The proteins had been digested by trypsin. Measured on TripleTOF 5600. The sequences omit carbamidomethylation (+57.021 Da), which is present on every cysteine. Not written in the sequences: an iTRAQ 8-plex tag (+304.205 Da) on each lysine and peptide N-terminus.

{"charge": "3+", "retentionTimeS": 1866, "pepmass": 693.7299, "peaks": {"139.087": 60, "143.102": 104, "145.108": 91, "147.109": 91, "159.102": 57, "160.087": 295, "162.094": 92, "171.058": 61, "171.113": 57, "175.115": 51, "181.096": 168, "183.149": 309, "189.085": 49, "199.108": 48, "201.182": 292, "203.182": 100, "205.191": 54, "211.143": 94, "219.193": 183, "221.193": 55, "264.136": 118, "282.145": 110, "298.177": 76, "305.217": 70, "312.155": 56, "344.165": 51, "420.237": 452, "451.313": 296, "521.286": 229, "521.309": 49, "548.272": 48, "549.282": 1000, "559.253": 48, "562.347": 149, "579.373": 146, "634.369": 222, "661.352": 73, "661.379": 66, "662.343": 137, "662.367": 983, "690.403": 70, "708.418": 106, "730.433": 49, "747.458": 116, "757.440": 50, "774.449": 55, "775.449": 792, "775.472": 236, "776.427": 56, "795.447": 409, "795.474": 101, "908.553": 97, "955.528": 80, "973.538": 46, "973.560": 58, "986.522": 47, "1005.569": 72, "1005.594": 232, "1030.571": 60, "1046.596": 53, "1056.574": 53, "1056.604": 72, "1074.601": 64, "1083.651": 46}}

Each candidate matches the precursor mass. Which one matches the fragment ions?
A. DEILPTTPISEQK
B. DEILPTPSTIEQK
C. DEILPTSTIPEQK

Option A, DEILPTTPISEQK. Totals of matched b and y ions: 12 for A, 8 for B and 8 for C.

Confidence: confident
Peaks accounted for:
* 451.313 = y1
* 579.373 = y2
* 708.418 = y3
* 795.447 = y4
* 908.553 = y5
* 1005.594 = y6
* 420.237 = b1
* 549.282 = b2
* 662.367 = b3
* 775.449 = b4
* 973.560 = b6
* 1074.601 = b7
* 562.347 = y2-NH3
* 690.403 = y3-H2O
* 757.440 = b4-H2O
* 955.528 = b6-H2O
* 1056.574 = b7-H2O
* 521.286 = a2
* 634.369 = a3
* 747.458 = a4
* 1046.596 = a7
* 171.113 = PT-CO internal
* 181.096 = PT-H2O internal
* 183.149 = LP-CO internal
* 199.108 = PT internal
* 211.143 = LP internal
* 298.177 = PIS internal